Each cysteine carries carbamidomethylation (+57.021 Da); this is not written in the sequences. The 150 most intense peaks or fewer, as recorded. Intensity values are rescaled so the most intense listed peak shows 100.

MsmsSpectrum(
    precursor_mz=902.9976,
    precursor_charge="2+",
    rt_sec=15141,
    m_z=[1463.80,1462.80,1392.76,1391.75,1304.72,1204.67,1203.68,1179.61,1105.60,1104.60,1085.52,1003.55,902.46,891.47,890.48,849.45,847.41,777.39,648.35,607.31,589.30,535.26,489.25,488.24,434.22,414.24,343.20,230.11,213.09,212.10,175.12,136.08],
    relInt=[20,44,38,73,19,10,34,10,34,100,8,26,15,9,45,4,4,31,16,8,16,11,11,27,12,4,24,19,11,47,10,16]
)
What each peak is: 175.12 y(1), 434.22 y(4), 535.26 y(5), 648.35 y(6), 777.39 y(7), 890.48 y(8), 1003.55 y(9), 1104.60 y(10), 1203.68 y(11), 1304.72 y(12), 1391.75 y(13), 1462.80 y(14), 230.11 b(3), 343.20 b(4), 414.24 b(5), 212.10 b(3)-H2O, 891.47 y(8) iso1, 1105.60 y(10) iso1, 1204.67 y(11) iso1, 1392.76 y(13) iso1, 1463.80 y(14) iso1
Assignment: ASALASTVTLLELTGMAR, 99%
PTMs: none; Chemical formula: C77H137N21O26S; Precursor mass error: +2.3 ppm; Intensity explained: 83%; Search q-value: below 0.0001; From protein: Arginine ABC transporter permease protein ArtM (PP_0280, Q88R54); Location: 166-183; Measured neutral mass: 1803.981 Da; Order not fixed by the main ion series: A1-A3, G15-A17

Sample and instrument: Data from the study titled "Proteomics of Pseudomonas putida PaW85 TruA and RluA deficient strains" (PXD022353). Source organism: Pseudomonas putida KT2440. Recorded for this sample: strain: PaW85 (KT2440 isogenic); material: whole cells; genotype: wild type; medium: M9 glucose + casamino acids; time: mid-log phase. For digestion, trypsin was used. Instrument = LTQ Orbitrap XL.